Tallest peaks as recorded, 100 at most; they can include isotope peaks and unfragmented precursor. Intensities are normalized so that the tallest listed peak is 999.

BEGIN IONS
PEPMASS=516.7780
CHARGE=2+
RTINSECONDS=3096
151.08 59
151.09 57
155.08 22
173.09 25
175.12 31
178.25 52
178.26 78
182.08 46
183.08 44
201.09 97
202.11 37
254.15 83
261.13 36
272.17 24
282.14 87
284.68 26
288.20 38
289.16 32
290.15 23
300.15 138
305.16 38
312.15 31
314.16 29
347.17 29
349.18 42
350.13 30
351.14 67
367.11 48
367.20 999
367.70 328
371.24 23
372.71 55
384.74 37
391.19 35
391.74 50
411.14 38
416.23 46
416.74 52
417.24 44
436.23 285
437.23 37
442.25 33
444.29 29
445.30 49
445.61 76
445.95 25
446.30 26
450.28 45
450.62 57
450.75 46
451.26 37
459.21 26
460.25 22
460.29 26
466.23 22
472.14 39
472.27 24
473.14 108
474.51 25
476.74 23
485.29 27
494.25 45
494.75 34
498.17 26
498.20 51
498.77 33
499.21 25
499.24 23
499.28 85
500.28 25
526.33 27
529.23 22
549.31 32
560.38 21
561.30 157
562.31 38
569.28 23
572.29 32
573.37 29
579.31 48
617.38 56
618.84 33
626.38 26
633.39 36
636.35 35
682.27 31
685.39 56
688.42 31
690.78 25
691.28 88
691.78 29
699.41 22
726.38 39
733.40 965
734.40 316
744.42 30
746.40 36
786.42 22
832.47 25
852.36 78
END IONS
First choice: EAVPSIFNR
Reliability: 99%
Modified residues: none | Molecular formula: C46H73N13O14 | Calculated mass: 1031.5400 Da | Precursor error: +1.4 ppm | Matched intensity: 53% | Residues the ladder does not order: E1-A2
What each peak is: 173.09 a2, 175.12 y1, 183.08 b2-18, 201.09 b2, 282.14 b3-18, 289.16 y2, 300.15 b3, 367.20 y6^2+, 367.70 y6^2+ M+1, 416.74 y7^2+, 417.24 y7^2+ M+1, 436.23 y3, 437.23 y3 M+1, 466.23 b5-18, 549.31 y4, 579.31 b6-18, 636.35 y5, 726.38 b7-18, 733.40 y6, 734.40 y6 M+1, 832.47 y7

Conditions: Sample origin: Homo sapiens. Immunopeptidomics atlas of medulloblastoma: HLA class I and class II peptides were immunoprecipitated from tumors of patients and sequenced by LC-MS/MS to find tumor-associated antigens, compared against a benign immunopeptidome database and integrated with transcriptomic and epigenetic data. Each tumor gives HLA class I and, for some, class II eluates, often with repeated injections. Protease treatment was omitted before the peptides were measured. Mass spectrometer Orbitrap Fusion Lumos, fragmentation CID.